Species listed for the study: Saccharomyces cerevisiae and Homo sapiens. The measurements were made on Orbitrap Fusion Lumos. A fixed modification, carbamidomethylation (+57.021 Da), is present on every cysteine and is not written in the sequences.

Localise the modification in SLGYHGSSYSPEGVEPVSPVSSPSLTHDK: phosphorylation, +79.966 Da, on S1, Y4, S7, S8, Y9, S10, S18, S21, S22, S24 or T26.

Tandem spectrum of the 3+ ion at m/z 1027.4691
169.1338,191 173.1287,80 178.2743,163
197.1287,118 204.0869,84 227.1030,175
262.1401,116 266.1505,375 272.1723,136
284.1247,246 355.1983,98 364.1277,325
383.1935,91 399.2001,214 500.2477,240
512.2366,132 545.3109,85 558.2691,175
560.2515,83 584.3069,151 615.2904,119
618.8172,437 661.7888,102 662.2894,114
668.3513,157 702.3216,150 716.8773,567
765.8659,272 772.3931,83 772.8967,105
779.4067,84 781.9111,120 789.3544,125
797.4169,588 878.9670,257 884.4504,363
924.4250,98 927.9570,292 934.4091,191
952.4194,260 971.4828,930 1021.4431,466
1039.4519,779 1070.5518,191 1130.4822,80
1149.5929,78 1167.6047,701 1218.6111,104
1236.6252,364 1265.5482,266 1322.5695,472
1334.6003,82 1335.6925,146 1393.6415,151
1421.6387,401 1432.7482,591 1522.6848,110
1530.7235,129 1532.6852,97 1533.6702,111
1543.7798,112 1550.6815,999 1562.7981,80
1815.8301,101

What is seen for y9 at 971.4828, y10 at 1070.5518 and y11 at 1167.6047 fits S18 and does not fit S21. The modification must be on S18, not on S22, to fit y8 at 884.4504, y9 at 971.4828 and y11 at 1167.6047. For y7 at 797.4169, y9 at 971.4828 and y11 at 1167.6047, S18 gives a match and placement on S24 gives none. The peptide is SLGYHGSSYSPEGVEPVS[+79.9663]PVSSPSLTHDK; the site is S18.

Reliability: firm
Peak labels: {"y2": 262.1401, "y3": 399.2001, "y4": 500.2477, "y7": 797.4169, "y8": 884.4504, "y9": 971.4828, "y10": 1070.5518, "y11": 1167.6047, "y11 2+": 584.3069, "y12": 1334.6003, "y14": 1530.7235, "y14 2+": 765.8659, "b5": 558.2691, "b6": 615.2904, "b7": 702.3216, "b8": 789.3544, "b9": 952.4194, "b10": 1039.4519, "b12": 1265.5482, "b13": 1322.5695, "b13 2+": 661.7888, "b14": 1421.6387, "b15": 1550.6815, "y7-H2O": 779.4067, "y11-H2O": 1149.5929, "y12-H3PO4": 1236.6252, "y12-H3PO4 2+": 618.8172, "y13-H3PO4": 1335.6925, "y13-H3PO4 2+": 668.3513, "y14-H3PO4": 1432.7482, "y14-H3PO4 2+": 716.8773, "b9-H2O": 934.4091, "a2": 173.1287, "a9": 924.4250, "a14": 1393.6415, "a15": 1522.6848, "PV-CO internal": 169.1338, "PV internal": 197.1287, "PE internal": 227.1030, "PEG internal": 284.1247, "PVS[+79.9663] internal": 364.1277, "PEGV internal": 383.1935, "PEGVE internal": 512.2366, "PVS[+79.9663]PV internal": 560.2515, "b13 2+ isotope": 662.2894}